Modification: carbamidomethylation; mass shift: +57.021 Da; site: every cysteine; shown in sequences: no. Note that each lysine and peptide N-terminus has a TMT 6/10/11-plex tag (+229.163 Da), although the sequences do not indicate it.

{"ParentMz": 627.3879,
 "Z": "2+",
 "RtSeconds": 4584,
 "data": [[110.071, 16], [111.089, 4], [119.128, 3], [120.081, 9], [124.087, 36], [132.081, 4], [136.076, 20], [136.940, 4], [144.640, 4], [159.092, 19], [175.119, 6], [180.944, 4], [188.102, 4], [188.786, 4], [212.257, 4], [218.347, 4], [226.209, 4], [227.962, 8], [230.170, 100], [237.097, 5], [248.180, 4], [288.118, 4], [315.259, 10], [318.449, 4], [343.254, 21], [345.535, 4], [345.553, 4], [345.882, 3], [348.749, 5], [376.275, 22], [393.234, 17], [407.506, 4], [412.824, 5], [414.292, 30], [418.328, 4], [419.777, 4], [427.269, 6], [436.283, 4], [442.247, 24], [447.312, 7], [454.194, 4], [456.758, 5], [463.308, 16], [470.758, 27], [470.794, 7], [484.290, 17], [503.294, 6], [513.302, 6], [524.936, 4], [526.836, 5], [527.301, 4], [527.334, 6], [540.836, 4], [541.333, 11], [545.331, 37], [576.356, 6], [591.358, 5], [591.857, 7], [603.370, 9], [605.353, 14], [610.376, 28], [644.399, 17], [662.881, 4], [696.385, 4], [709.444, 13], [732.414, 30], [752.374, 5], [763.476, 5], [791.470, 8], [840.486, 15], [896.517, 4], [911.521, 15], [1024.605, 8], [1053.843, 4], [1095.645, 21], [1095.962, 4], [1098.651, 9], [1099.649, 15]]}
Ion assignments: 376.28 is y1 +K, 463.31 is y2 +S, 610.38 is y3 +F, 709.44 is y4 +V, 840.49 is y5 +M, 911.52 is y6 +A, 343.25 is b1 +L, 414.29 is b2 +A, 545.33 is b3 +M, 644.40 is b4 +V, 791.47 is b5 +F, 315.26 is a1, 763.48 is a5, 120.08 is imm F, 230.17 is tag ion
Sequence: LAMVFSK
Probability: 99%
Modified residues: only the fixed ones | Precursor mass error: -0.5 ppm | Intensity explained: 40% | Bond coverage: 6 of 6 | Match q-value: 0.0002 | Source protein: Eukaryotic translation initiation factor 3 subunit A (eIF3a, Q9VN25) | Residues: 283-289 | Taxon: Drosophila melanogaster | Observed mass: 1252.761 Da | Order taken from the database: none

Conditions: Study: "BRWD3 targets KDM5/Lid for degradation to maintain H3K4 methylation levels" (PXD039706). The sample material stems from Drosophila melanogaster. Sample details: material: embryos; time: 18-24 h after egg laying; extract: anti-HA immunoprecipitation; mixed conditions: BRWD3-HA IP and Oregon-R control IP, 3 replicates each. Proteins were cut into peptides with trypsin. Tandem mass spectra were obtained on Orbitrap Fusion by means of HCD fragmentation.